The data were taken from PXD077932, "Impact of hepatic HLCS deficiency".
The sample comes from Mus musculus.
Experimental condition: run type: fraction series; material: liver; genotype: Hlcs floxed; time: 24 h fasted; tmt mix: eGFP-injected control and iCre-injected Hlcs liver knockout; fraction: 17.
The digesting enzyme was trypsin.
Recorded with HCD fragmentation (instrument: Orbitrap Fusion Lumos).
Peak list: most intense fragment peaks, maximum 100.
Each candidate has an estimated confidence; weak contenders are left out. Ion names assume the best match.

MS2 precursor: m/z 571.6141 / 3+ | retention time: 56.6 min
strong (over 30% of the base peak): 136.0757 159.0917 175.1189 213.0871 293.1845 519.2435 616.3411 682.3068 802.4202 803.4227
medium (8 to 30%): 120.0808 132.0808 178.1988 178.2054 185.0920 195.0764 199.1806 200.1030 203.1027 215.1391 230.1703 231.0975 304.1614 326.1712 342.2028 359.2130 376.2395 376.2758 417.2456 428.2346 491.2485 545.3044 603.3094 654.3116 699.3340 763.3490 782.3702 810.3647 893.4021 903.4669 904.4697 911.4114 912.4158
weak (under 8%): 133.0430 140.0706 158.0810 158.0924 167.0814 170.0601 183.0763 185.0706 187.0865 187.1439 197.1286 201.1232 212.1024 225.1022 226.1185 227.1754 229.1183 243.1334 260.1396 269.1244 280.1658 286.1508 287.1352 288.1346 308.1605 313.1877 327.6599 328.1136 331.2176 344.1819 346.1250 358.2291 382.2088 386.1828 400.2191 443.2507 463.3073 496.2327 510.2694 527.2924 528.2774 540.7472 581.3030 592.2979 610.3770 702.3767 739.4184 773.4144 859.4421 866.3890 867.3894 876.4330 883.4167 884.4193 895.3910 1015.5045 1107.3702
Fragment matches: {"y1+ +R": 175.1189, "y2+ +E": 304.1614, "y3+ +L": 417.2456, "y4+ +Q": 545.3044, "y5+ +A": 616.3411, "y6+ +W": 802.4202, "y7+ +T": 903.4669, "b1+ +[+229.1629]-E": 359.2130, "b2+ +C[+57.0215]": 519.2435, "b3+ +Y": 682.3068, "b4+ +Q": 810.3647, "b5+ +T": 911.4114, "y1-NH3+": 158.0924, "y2-H2O+": 286.1508, "y2-NH3+": 287.1352, "y3-NH3+": 400.2191, "y4-H2O+": 527.2924, "y4-NH3+": 528.2774, "b5-H2O+": 893.4021, "a1+": 331.2176, "a2+": 491.2485, "a3+": 654.3116, "a4+": 782.3702, "a5+": 883.4167, "int. AQ": 200.1030, "int. LE-CO": 215.1391, "int. LE": 243.1334, "int. TW-CO": 260.1396, "int. TW": 288.1346, "int. AQL": 313.1877, "int. WAQ": 386.1828, "Imm-C(cam)": 133.0430, "Imm-Y": 136.0757, "Imm-W": 159.0917, "whole tag": 230.1703, "y7+ isotope": 904.4697}
Peptide call: [+229.1629]-EC[+57.0215]YQTWAQLER (99%)
Precursor error: +0.8 ppm
Matched intensity: 59%
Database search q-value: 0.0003
Source protein: Peroxisomal sarcosine oxidase (Pipox, Q9D826)
Protein positions: 70-80
Organism: Mus musculus
Order not fixed by the main ion series: none